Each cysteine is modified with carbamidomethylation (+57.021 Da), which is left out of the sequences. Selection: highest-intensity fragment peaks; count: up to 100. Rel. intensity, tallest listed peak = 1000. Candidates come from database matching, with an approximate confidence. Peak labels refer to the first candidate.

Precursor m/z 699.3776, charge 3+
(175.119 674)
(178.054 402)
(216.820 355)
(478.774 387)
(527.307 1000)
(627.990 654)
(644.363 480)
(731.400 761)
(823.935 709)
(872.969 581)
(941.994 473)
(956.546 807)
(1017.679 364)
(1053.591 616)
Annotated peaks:
175.119	y1
644.363	y6
731.400	y7
956.546	y9
478.774	y9²⁺
1053.591	y10
527.307	y10²⁺
872.969	y16²⁺
Sequences that fit:
- TIHVSQTEFPPKSPTIASR, 90%
Modified residues: none; Elemental formula: C93H150N26O29; Calculated mass: 2095.1062 Da; Bonds covered: 6 of 18; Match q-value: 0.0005; From protein: Catalase (ASPBRDRAFT_130627, A0A1L9UD77); Species: Aspergillus brasiliensis; Neutral mass: 2095.111 Da; Order not shown by the fragments: T1-H3, V4-F9, P11-K12, P14-S18

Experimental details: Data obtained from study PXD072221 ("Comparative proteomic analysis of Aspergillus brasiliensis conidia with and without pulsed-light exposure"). Origin (species): Aspergillus brasiliensis CBS 101740. Sample details: strain: CBS 101740; material: conidia; treatment: pulsed light; dose: 1.24 J/cm2. Digested with trypsin. MS/MS acquired on Q Exactive HF.